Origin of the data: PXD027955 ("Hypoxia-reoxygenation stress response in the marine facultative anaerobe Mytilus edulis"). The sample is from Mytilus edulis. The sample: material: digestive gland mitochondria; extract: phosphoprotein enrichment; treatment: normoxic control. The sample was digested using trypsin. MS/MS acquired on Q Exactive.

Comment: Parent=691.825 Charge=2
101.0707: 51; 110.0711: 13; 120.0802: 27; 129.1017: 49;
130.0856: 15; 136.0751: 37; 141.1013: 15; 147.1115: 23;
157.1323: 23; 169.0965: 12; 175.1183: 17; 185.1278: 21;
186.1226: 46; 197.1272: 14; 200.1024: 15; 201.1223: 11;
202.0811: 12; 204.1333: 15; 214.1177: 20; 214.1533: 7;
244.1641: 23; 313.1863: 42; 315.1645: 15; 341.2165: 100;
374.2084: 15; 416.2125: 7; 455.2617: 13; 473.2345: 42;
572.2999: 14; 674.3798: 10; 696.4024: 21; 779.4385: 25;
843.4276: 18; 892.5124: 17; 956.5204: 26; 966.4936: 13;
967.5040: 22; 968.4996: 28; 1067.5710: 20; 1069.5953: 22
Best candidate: NVYTM(ox)WVGPDGK (99%)
Formula: C62H91N15O19S; Share of listed intensity explained: 29%; Cleavages seen: 6 of 11; Source protein: Cathepsin L1,Cysteine proteinase 3 (MEDL_65547, A0A8S3VG42); Location: 155-166; Precursor neutral mass: 1381.635 Da
Labelled peaks: 129.1017 is y(1)-H2O, 130.0856 is y(1)-NH3, 136.0751 is immonium Y, 147.1115 is y(1), 186.1226 is a(2), 204.1333 is y(2), 214.1177 is b(2), 416.2125 is y(4), 473.2345 is y(5), 572.2999 is y(6)
Probably co-isolated: LAQLLM(ox)LQNPPK, charge 2, m/z 691.39; its peaks: 185.1278 is b(2), 244.1641 is y(2), 313.1863 is b(3), 341.2165 is y(3), 455.2617 is y(4), 696.4024 is y(6), 956.5204 is y(8), 1069.5953 is y(9)